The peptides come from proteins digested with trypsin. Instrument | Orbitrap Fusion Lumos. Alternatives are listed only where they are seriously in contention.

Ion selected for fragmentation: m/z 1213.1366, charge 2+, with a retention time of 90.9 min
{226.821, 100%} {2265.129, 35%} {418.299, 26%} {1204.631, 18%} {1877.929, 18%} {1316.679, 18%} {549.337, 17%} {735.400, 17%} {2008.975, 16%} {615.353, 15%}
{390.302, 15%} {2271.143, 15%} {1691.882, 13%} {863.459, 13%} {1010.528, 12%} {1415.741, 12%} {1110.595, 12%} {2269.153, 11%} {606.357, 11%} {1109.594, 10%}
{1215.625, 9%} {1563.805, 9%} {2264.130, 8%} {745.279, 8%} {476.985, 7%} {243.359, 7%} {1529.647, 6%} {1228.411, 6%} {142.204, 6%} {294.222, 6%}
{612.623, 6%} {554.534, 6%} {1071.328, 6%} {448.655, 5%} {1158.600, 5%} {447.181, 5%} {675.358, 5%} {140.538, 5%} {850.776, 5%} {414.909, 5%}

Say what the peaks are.
ion	m/z
y6	615.353
y11	1158.600
y12	1215.625
y13	1316.679
y14	1415.741
b1	418.299
b2	549.337
b3	606.357
b4	735.400
b5	863.459
b6	1010.528
b7	1109.594
a1	390.302
precursor-NH3^2	1204.631
b7 iso1	1110.595

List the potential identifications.
[TMTpro]-LMGEQFVTGETIAEALANAR
Assignment confidence: 99%

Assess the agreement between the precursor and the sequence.
The expected m/z is 1213.1395, making the error -2.4 ppm.

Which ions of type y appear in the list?
y6, y11, y12, y13 and y14.